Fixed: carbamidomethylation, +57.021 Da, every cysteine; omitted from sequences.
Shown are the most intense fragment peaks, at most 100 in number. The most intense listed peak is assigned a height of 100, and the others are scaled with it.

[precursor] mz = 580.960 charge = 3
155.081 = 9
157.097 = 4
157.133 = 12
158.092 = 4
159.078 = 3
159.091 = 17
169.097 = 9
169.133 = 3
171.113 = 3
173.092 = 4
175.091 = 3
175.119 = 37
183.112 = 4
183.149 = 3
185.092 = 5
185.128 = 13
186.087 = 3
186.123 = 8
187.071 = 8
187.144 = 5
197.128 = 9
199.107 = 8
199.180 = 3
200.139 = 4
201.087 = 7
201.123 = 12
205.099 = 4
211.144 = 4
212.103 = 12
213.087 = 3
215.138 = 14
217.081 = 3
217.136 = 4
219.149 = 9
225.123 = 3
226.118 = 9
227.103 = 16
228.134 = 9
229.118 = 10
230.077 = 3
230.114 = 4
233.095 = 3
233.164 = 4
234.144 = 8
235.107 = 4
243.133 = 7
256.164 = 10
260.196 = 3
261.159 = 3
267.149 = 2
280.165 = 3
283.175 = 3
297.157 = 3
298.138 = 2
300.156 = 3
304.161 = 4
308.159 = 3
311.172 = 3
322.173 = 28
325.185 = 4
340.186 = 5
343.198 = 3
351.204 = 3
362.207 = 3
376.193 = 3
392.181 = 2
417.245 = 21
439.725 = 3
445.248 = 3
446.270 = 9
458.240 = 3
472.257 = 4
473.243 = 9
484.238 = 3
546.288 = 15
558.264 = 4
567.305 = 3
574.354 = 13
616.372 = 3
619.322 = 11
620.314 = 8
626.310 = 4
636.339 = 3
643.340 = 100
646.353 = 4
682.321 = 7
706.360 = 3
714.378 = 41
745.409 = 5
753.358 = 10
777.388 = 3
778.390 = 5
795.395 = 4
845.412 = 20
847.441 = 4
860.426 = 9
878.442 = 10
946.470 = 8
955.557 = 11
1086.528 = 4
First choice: QTLFFSATMAPEIER [near certain, 99%]
Monoisotopic mass: 1739.8553 Da
Bonds covered: 11 of 14
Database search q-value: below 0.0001
Protein match: DEAD-box ATP-dependent RNA helicase RhpA (rhlE, Q5LTH1)
Residues: 180-194
Stretches of unproven order: Q1-T2, F5-A7
Peak assignments: y5 (643.34) | y6 (714.38) | y1 (175.12) | y5++ (322.17) | y3 (417.25) | y7 (845.41) | int. PE (227.10) | y4 (546.29) | int. TL (215.14) | b2-H2O (212.10) | b5-H2O (619.32) | b8-H2O (878.44) | int. AT-H2O (155.08) | int. TL-H2O (197.13) | b4-NH3 (473.24) | int. AP (169.10) | int. PE-CO (199.11) | y8 (946.47) | int. EI (243.13) | int. TL-CO (187.14) | int. PEI (340.19) | b7 (795.40) | int. AT (173.09) | int. TM-CO (205.10) | y1-NH3 (158.09) | b4-H2O (472.26) | y10-H2O (1086.53) | y11++ (626.31) | y2 (304.16) | int. FS (235.11) | int. LF-CO (233.16) | b2 (230.11) | b3-H2O (325.19) | b6-H2O (706.36) | int. SA (159.08) | b2-NH3 (213.09) | b3 (343.20) | b7-H2O (777.39) | int. TM (233.10) | int. EI-H2O (225.12) | int. LF (261.16) | int. TLF (362.21) | int. APE (298.14)

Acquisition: Organisms in this study: Alteromonas macleodii and Ruegeria pomeroyi DSS-3. Sample conditions: strain: DSS-3; material: cells; medium: acetate. Enzyme: trypsin. The data come from Orbitrap Fusion.